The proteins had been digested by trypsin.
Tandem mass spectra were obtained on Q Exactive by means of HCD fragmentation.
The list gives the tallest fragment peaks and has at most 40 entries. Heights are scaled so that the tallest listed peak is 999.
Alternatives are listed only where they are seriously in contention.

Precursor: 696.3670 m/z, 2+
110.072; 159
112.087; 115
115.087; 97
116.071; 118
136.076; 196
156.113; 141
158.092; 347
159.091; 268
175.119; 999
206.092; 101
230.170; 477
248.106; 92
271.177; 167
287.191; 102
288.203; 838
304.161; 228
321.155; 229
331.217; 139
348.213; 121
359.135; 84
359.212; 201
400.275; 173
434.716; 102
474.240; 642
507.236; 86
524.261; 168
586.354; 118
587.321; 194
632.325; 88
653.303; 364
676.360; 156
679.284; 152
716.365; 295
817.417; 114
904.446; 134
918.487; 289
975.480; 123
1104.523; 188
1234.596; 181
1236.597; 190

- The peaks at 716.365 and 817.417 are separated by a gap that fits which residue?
  Peak-to-peak difference 101.052; matches threonine (T), residue mass 101.048.

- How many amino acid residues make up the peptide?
  Residue count: 10.

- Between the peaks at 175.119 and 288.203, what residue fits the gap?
  Between the peaks lies a gap of 113.084, matching leucine or isoleucine (L/I), for which the residue mass is 113.084.

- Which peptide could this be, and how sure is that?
  [TMT6plex]-EDLETSAELR [very high]

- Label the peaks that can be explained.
  R-17 immonium at 112.09, y1-17 at 158.09, y1 at 175.12, intact tag at 230.17, y2-17 at 271.18, y2 at 288.20, a1 at 331.22, b1 at 359.21, b2 at 474.24, b3 at 587.32, y6 at 676.36, b4 at 716.37, b5 at 817.42, b6 at 904.45, y8 at 918.49, b7 at 975.48, b8 at 1104.52